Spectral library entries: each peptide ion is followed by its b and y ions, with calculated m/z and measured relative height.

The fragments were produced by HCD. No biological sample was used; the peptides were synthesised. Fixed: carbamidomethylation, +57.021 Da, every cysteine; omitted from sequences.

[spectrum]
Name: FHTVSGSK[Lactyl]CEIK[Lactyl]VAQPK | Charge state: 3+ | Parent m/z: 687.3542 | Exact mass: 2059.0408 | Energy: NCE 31
m/z (Th)   intensity  annotation
--------------------------------
244.166    1000       y2+
542.330    575        y5+
742.446    547        y6+
443.261    458        y4+
285.135    303        b2+
855.530    294        y7+
372.224    221        y3+
386.182    218        b3+
984.572    205        y8+
147.113    155        y1+
716.336    141        b7+
916.452    135        b8+
485.251    107        b4+
371.727    107        y6++
315.156    86         b6++
572.283    83         b5+
629.304    81         b6+
458.730    80         b8++
572.805    45         y9++
428.269    44         y7++
908.949    16         b15++
1144.603   6          y9+
759.867    5          b12++
1488.773   4          y12+

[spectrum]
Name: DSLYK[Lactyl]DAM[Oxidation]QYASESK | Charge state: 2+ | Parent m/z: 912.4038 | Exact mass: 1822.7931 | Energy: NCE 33
m/z (Th)   intensity  annotation
--------------------------------
1145.478   1000       y10+
316.150    895        b3+
450.219    700        y4+
1345.594   614        y11+
521.257    545        y5+
234.145    492        y2+
479.214    466        b4+
684.320    345        y6+
1030.451   290        y9+
203.066    274        b2+
147.113    248        y1+
959.414    229        y8+
812.378    226        y7+
1508.657   158        y12+
363.187    115        y3+
673.301    95         y11++
480.211    88         y8++
679.330    79         b5+
865.394    71         b7+

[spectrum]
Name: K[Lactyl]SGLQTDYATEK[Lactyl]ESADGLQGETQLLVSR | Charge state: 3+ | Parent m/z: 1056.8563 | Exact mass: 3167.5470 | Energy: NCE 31
m/z (Th)   intensity  annotation
--------------------------------
262.151    1000       y2+
1002.558   866        y9+
361.219    537        y3+
474.303    427        y4+
1130.616   388        y10+
175.119    270        y1+
1415.749   250        y13+
816.494    214        y7+
586.320    204        b5+
587.388    201        y5+
945.536    146        y8+
715.446    139        y6+
345.177    132        b3+
1300.722   110        y12+
458.261    99         b4+
1036.495   97         b9+
802.394    89         b7+
965.457    84         b8+
565.812    81         y10++
288.155    74         b2+
1266.585   74         b11+
733.854    59         b12++
1573.818   49         y15+
1137.542   48         b10+
1486.786   43         y14+
344.187    42         b6++
483.232    41         b8++
1466.701   31         b12+
687.367    29         b6+
798.375    27         b13++
518.751    21         b9++
1084.005   19         b19++
787.413    18         y15++
1243.700   18         y11+
1753.813   17         b15+
1595.744   17         b13+
1227.561   17         b22++
1019.976   16         b18++
1016.513   15         y18++
1112.516   14         b20++
1682.776   13         b14+
1702.861   9          y16+
622.354    9          y11++
743.897    8          y14++
851.934    8          y16++
1348.133   8          b24++
934.923    7          b16++
1925.861   5          b17+
1292.125   5          y23++
1497.725   4          b27++
963.434    3          b17++
1868.840   3          b16+

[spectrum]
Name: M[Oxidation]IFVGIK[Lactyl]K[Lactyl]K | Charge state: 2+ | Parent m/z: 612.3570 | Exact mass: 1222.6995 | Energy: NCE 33
m/z (Th)   intensity  annotation
--------------------------------
963.587    1000       y7+
717.451    872        y5+
816.519    551        y6+
408.195    513        b3+
261.127    490        b2+
547.345    438        y3+
347.229    378        y2+
660.429    97         y4+
1076.671   74         y8+
147.113    73         y1+
507.264    21         b4+
408.763    13         y6++
564.285    10         b5+

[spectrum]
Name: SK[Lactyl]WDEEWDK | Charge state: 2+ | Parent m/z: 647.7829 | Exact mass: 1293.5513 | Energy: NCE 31
m/z (Th)   intensity  annotation
--------------------------------
1007.411   1000       y7+
288.155    761        b2+
821.331    413        y6+
448.219    274        y3+
262.140    222        y2+
147.113    192        y1+
706.304    119        y5+
474.235    81         b3+
577.262    81         y4+
604.267    58         y8++
424.177    49         b6++
411.169    35         y6++
517.217    20         b7++
1033.426   6          b7+

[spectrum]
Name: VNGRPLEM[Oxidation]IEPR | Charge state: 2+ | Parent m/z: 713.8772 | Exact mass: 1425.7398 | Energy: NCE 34
m/z (Th)   intensity  annotation
--------------------------------
272.172    1000       y2+
175.119    298        y1+
1155.583   267        b10+
427.241    178        b4+
1000.513   131        y8+
766.421    122        b7+
664.343    59         y11++
401.214    49         y3+
457.232    45         b8++
514.298    33         y4+
214.119    33         b2+
661.334    30         y5+
913.456    28         b8+

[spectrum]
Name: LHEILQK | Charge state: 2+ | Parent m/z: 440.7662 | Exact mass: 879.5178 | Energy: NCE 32
m/z (Th)   intensity  annotation
--------------------------------
384.224    1000       y6++
251.150    574        b2+
630.382    487        y5+
147.113    464        y1+
380.193    248        b3+
493.277    212        b4+
606.361    147        b5+
767.441    95         y6+
275.171    81         y2+
388.255    78         y3+
501.340    69         y4+
734.420    37         b6+
303.684    7          b5++
247.142    4          b4++